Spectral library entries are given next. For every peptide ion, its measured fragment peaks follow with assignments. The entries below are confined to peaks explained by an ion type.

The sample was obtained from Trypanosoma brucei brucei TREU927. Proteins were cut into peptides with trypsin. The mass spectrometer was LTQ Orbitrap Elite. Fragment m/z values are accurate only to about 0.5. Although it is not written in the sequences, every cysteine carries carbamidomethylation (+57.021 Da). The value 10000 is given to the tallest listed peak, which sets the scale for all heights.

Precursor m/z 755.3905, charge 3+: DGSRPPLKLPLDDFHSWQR
```text
  {416.26, 730} "b4"
  {482.76, 712} "b9^2+"
  {576.40, 1182} "y4"
  {645.28, 860} "b12^2+"
  {651.04, 4341} "y10^2+"
  {705.43, 591} "b7-H2O"
  {707.64, 818} "y11^2+"
  {713.37, 1235} "y5"
  {717.44, 10000} "y18^3+"
  {723.58, 1022} "b7"
  {845.23, 779} "b15^2+"
  {851.65, 754} "b8"
  {860.58, 660} "y6"
  {925.30, 1124} "y15^2+"
  {964.60, 1462} "b9"
  {965.64, 721} "b9 iso1"
  {975.42, 1174} "y7"
  {976.50, 561} "y7 iso1"
  {1090.66, 515} "y8"
  {1300.77, 707} "y10"
  {1301.66, 582} "y10 iso1"
```
Certainty: 99%

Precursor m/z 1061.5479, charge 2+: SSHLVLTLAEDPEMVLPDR
```text
  {387.17, 1899} "y3"
  {425.36, 679} "b4"
  {500.38, 1482} "y4"
  {501.44, 539} "y4 iso1"
  {524.35, 1561} "b5"
  {637.49, 1669} "b6"
  {638.46, 652} "b6 iso1"
  {720.55, 1693} "b7-H2O"
  {730.60, 768} "y6"
  {738.55, 1770} "b7"
  {833.64, 3276} "b8-H2O"
  {834.59, 1573} "b8-H2O iso1"
  {851.63, 2159} "b8"
  {852.59, 1520} "b8 iso1"
  {904.57, 923} "b9-H2O"
  {905.70, 605} "b9-H2O iso1"
  {922.60, 3591} "b9"
  {923.72, 1646} "b9 iso1"
  {956.58, 10000} "y8"
  {957.60, 3232} "y8 iso1"
  {974.77, 1683} "y17^2+ or b18^2+"
  {1051.72, 869} "b10"
  {1071.68, 1893} "y9"
  {1072.75, 565} "y9 iso1"
  {1166.70, 2296} "b11"
  {1167.83, 1119} "b11 iso1"
  {1200.75, 4500} "y10"
  {1201.65, 2249} "y10 iso1"
  {1271.76, 6152} "y11"
  {1272.76, 3354} "y11 iso1"
  {1384.84, 2125} "y12"
  {1385.95, 1313} "y12 iso1"
  {1485.83, 2161} "y13"
  {1486.89, 1887} "y13 iso1"
  {1598.97, 1722} "y14"
  {1623.05, 1403} "b15"
  {1624.08, 1172} "b15 iso1"
  {1698.12, 1129} "y15"
  {1698.95, 775} "y15 iso1"
  {1735.97, 1805} "b16"
  {1736.99, 824} "b16 iso1"
```
Certainty: 99%

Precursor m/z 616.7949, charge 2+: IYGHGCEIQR
```text
  {249.21, 782} "a2"
  {277.17, 349} "b2"
  {286.19, 448} "y2-NH3"
  {303.19, 613} "y2"
  {334.32, 399} "b3"
  {416.32, 995} "y3"
  {443.27, 1696} "a4"
  {450.40, 4956} "y7^2+"
  {471.28, 2617} "b4"
  {478.93, 9629} "y8^2+"
  {545.43, 395} "y4"
  {551.52, 2230} "y9-H2O^2+"
  {560.50, 6953} "y9^2+"
  {608.01, 10000} "precursor-H2O^2+"
  {705.25, 1466} "y5"
  {706.26, 486} "y5 iso1"
  {762.45, 6841} "y6"
  {763.42, 2135} "y6 iso1"
  {817.43, 388} "b7"
  {899.59, 503} "y7"
  {900.55, 361} "y7 iso1"
  {956.58, 3418} "y8"
  {957.53, 1489} "y8 iso1"
  {1058.60, 635} "b9"
```
Certainty: 99%

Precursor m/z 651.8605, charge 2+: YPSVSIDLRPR
```text
  {272.22, 820} "y2"
  {330.21, 861} "b3-H2O"
  {348.24, 352} "b3"
  {385.33, 2030} "y6^2+"
  {419.31, 331} "a4"
  {429.08, 1290} "y7^2+ or b4-H2O"
  {447.32, 340} "b4"
  {522.01, 2050} "y9^2+"
  {523.41, 765} "y4-H2O"
  {524.47, 792} "y4-NH3"
  {541.42, 10000} "y4"
  {542.40, 2449} "y4 iso1"
  {570.58, 2004} "y10^2+"
  {639.39, 379} "y5-NH3"
  {643.12, 3889} "precursor-H2O^2+"
  {744.43, 660} "b7-H2O"
  {752.56, 337} "y6-NH3"
  {762.44, 4902} "b7"
  {763.46, 1816} "b7 iso1"
  {856.69, 1146} "y7"
  {1031.73, 634} "b9"
  {1032.79, 490} "b9 iso1"
  {1042.68, 397} "y9"
```
Certainty: 99%